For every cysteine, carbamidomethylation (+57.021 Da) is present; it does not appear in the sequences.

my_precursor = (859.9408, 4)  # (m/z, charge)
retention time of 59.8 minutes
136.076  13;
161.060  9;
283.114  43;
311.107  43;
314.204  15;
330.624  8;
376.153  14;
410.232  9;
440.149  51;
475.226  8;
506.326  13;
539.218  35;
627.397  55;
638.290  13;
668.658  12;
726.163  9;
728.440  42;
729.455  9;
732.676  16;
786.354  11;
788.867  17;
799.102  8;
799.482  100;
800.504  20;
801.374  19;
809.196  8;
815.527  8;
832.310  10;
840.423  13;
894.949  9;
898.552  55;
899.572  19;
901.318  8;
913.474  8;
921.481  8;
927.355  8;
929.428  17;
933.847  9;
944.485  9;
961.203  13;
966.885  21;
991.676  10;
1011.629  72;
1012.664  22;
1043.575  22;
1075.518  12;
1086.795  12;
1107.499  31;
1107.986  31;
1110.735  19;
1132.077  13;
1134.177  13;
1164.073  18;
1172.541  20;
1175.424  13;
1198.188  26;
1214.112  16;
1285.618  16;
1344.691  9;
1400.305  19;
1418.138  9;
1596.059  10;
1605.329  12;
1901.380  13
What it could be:
#1 M(ox)YEVVYQIGTETRSDFYDIVLVATPLNRK (90%)
Mods: oxidation on M1; Elemental formula: C155H242N38O48S; Error: -1.3 ppm; Share of listed intensity explained: 50%; Bond coverage: 12 of 28; From protein: Prenylcysteine oxidase 1 (PCYOX1, Q9UHG3); Protein positions: 292-320; Species: Homo sapiens; Residues whose order the peaks leave open: M1-Y2, Y6-Q7, G9-D18, I19-V20, P25-K29
Marked peaks: 627.397 [y5], 314.204 [y5++], 728.440 [y6], 799.482 [y7], 898.552 [y8], 1011.629 [y9], 506.326 [y9++], 799.102 [y21+++], 933.847 [y24+++], 311.107 [b2], 440.149 [b3], 539.218 [b4], 638.290 [b5], 929.428 [b7], 1107.499 [b18++], 376.153 [b3-CH4SO], 283.114 [a2], 136.076 [imm(Y)]

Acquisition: The sample was taken from Homo sapiens. Enzymatic digestion was performed using trypsin. Fragmentation = HCD.